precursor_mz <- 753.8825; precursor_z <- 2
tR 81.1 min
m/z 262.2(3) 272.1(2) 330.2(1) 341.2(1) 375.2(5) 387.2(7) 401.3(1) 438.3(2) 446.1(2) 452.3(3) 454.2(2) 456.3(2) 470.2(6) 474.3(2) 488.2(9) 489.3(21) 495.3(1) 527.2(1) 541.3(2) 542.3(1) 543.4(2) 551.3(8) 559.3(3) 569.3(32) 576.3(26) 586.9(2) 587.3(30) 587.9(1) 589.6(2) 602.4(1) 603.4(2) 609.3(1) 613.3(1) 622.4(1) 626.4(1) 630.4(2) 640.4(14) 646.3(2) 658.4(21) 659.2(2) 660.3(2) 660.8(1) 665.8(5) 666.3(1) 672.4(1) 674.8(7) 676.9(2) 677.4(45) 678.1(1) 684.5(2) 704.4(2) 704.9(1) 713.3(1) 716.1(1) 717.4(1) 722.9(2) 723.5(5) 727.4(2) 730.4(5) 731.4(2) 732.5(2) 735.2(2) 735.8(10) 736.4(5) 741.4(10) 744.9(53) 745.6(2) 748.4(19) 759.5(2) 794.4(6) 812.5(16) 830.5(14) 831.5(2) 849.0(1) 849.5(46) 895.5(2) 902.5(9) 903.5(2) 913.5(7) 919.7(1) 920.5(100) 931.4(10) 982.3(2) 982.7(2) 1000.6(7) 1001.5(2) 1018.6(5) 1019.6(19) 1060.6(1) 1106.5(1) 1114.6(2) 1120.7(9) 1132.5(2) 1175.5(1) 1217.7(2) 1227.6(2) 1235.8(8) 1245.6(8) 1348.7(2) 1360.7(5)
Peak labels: y2+ = 262.2; y3+ = 375.2; y4+ = 489.3; y5+ = 576.3; y6+ = 677.4; y7+ = 748.4; y8+ = 849.5; y9+ = 920.5; y10+ = 1019.6; y11+ = 1120.7; y12+ = 1235.8; y13++ = 674.8; b3+ = 272.1; b4+ = 387.2; b5+ = 488.2; b6+ = 587.3; b7+ = 658.4; b8+ = 759.5; b9+ = 830.5; b10+ = 931.4; b11+ = 1018.6; b12+ = 1132.5; b13+ = 1245.6; b14+ = 1360.7; y7-H2O+ = 730.4; y9-H2O+ = 902.5; y13-H2O++ = 665.8; b5-H2O+ = 470.2; b6-H2O+ = 569.3; b7-H2O+ = 640.4; b8-H2O+ = 741.4; b9-H2O+ = 812.5; b10-H2O+ = 913.5; b11-H2O+ = 1000.6; b13-H2O+ = 1227.6; a7+ = 630.4; p-H2O++ = 744.9; b7+ isotope = 659.2
Peptide call: SALDTVATATSNLDK - secure
Formula: C62H107N17O26
Share of listed intensity explained: 82%
Cleavages seen: 13 of 14
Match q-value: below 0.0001
Protein: Uncharacterized protein (AB1Y20_020647, A0AB34JY14)
Residues: 121-135
Taxon: Prymnesium parvum
Neutral mass: 1505.750 Da
Order taken from the database: S1-A2

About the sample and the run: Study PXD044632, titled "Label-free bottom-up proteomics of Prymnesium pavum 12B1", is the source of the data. The sample derives from Prymnesium parvum. Sample conditions: strain: 12B1; material: lyophilized cell pellet; extract: tryptic peptides (urea/SDS lysate). Cleaved with trypsin. Instrument used: Orbitrap Fusion. Fragmentation used: CID. Low-resolution MS/MS; allow 0.5 m/z on fragment masses.